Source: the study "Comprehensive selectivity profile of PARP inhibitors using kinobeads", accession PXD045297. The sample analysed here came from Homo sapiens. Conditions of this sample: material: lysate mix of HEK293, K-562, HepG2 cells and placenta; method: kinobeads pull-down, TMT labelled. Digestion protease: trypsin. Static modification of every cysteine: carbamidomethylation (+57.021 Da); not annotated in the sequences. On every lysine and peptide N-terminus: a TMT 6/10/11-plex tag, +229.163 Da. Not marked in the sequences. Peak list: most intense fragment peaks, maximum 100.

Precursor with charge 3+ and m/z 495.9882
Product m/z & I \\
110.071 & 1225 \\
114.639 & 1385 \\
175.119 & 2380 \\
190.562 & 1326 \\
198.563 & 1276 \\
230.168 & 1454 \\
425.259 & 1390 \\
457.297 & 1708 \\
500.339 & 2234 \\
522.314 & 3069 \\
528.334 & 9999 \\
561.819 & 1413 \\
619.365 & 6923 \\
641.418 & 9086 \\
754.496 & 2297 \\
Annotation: Imm-H = 110.071, y1 = 175.119, cleaved tag = 230.168, y3 = 425.259, b2 = 457.297, a3 = 500.339, y4 = 522.314, b3 = 528.334, y5 = 619.365, b4 = 641.418, b5 = 754.496
Possible peptides:
- LNAILIPPHLR | 0.99
Mods: only the fixed ones; Share of listed intensity explained: 89%; Backbone bonds with an ion: 8 of 10; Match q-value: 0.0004; Protein: Glycogen synthase kinase-3 alpha (GSK3A, P49840); Location: 436-446; Taxon: Homo sapiens; Precursor neutral mass: 1484.943 Da; Peptide ends: one end was not made by the enzyme; Residues whose order the peaks leave open: L1-N2, H9-L10